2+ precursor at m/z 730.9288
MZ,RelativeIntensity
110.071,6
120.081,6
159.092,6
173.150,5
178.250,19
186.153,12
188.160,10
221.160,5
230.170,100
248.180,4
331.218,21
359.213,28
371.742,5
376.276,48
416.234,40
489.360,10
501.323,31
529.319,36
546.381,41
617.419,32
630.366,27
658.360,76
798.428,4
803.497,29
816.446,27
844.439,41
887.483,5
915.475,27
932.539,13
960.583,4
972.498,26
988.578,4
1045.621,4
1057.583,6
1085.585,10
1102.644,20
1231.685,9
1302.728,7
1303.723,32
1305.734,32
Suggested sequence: [TMT6plex]-EGLEWAGLK[TMT6plex] [secure, 99%]
Elemental formula: C62[13C]8H111N13[15N]2O18
Calculated mass: 1459.8441 Da
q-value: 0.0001
Protein: S-methylmethionine--homocysteine S-methyltransferase BHMT2 (BHMT2, Q9H2M3)
Position in protein: 224-232
Species: Homo sapiens
Observed mass: 1459.843 Da
Ion assignments:
159.092  W immonium
230.170  cleaved tag
331.218  a1
359.213  b1
376.276  y1
416.234  b2
489.360  y2
501.323  a3
529.319  b3
546.381  y3
617.419  y4
630.366  a4
658.360  b4
803.497  y5
816.446  a5
844.439  b5
887.483  a6
915.475  b6
932.539  y6
972.498  b7
1045.621  y7
1057.583  a8
1085.585  b8
1102.644  y8

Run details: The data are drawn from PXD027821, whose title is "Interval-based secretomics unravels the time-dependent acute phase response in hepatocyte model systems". The sample was sourced from Homo sapiens. Recorded for this sample: material: secretome (cell culture supernatant). Enzyme used for proteolysis: trypsin. The peptides were measured on Q Exactive.